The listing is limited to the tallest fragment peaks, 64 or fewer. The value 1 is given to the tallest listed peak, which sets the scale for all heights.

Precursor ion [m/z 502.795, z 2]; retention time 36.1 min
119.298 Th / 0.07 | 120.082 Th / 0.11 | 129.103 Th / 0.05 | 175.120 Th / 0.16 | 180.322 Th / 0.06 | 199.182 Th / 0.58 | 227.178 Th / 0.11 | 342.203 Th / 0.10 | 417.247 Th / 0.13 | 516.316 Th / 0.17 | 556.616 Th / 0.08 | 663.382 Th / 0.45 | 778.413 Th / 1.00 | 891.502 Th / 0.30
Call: LIDFVIER (70%) or LLDFVLER (30%)
The I/L forms fit the peaks equally well.
Measured neutral mass: 1003.575 Da
Matched peaks (best match): immonium F 120.082 | y1 175.120 | a2 199.182 | b2 227.178 | b3 342.203 | y3 417.247 | y4 516.316 | y5 663.382 | y6 778.413 | y7 891.502

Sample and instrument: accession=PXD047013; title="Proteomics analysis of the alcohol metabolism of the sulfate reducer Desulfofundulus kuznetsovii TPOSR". The biological source of the sample is Desulfofundulus sp. TPOSR. Conditions of this sample: strain: TPOSR (DSM 110707); genome: GCF_011393055.1; material: cells; treatment: lactate (20 mM) as electron donor; time: mid-exponential phase. Protease for the digest: trypsin. Note that the data were acquired on Orbitrap Exploris 480 with HCD fragmentation.